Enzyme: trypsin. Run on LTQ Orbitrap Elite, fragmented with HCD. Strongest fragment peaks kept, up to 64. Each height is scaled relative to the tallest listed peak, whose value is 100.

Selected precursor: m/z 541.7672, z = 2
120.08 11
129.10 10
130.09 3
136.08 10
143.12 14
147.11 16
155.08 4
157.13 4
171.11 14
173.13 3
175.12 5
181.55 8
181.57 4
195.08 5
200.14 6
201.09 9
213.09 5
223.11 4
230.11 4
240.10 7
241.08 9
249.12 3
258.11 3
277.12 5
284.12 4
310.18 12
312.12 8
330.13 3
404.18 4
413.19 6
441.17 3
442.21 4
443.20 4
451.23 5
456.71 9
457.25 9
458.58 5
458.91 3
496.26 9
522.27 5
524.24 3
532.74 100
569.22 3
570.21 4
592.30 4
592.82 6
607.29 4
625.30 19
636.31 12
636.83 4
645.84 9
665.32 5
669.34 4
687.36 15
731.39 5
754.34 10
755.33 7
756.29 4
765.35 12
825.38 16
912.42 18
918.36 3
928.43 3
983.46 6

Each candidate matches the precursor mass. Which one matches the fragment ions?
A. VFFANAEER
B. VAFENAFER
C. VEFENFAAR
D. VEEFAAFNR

B (VAFENAFER). Matched b and y ions stand at 2 for A, 9 for B, 2 for C and 2 for D.

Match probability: 99%
Peak assignments:
mz,ion
912.42,y7
171.11,b2
143.12,a2
636.31,y5
765.35,y6
120.08,Imm-F
456.71,y7^2
983.46,y8
522.27,y4
175.12,y1
451.23,y3